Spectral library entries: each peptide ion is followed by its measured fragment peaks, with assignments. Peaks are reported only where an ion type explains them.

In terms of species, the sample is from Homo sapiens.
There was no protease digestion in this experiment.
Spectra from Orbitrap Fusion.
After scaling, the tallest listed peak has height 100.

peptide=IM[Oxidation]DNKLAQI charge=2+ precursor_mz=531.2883
84.04 1 imm. Q-NH3
84.08 2 imm. K-NH3
86.10 17 imm. L/I
101.07 1 imm. Q
132.10 2 y1
197.13 2 b2-CH4SO
242.15 3 y2-H2O
243.13 2 y2-NH3
260.16 2 y2
261.13 2 b2
471.26 2 int DNKL
554.30 1 b5-CH4SO
618.29 2 b5
686.42 1 y6
731.38 2 b6
774.42 1 a7
801.45 4 y7
802.42 5 b7
913.45 3 b8-NH3
930.47 14 b8
931.47 1 y8-NH3
948.48 5 y8
1061.57 100 prec
Confidence: very strong, 99%

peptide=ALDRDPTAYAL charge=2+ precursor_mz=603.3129
86.09 7 imm. L/I
132.10 6 y1
136.08 26 imm. Y
157.13 4 a2
185.13 2 b2
203.14 12 y2
207.11 4 int AY-CO
235.11 5 int AY
366.20 2 y3
376.19 2 b7-H2O++
411.71 2 b8-H2O++
420.71 3 b8++
438.25 1 b4-H2O
456.26 1 b4
493.24 2 b9-H2O++
528.76 3 b10-H2O++
554.26 2 b5-NH3
571.28 9 b5
594.31 3 prec-H2O++
741.39 2 a7
751.37 4 b7-H2O
769.39 7 b7
812.42 14 a8
822.41 3 b8-H2O
840.42 42 b8
975.49 12 a9
1003.48 65 b9
1046.53 2 a10
1074.52 68 b10
1205.62 100 prec
Confidence: very strong, 99%

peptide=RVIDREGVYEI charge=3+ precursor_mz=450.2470
102.05 3 imm. E
132.10 9 y1
136.08 7 imm. Y
243.13 3 y2-H2O
320.70 1 b5++
467.26 1 b4-NH3
484.29 4 b4
623.36 1 b5-NH3
798.46 1 a7
809.43 4 b7-NH3
826.45 5 b7
897.53 13 a8
908.49 2 b8-NH3
925.52 17 b8
1060.59 21 a9
1071.56 1 b9-NH3
1088.59 37 b9
1189.63 24 a10
1200.60 2 b10-NH3
1217.63 100 b10
Confidence: very strong, 99%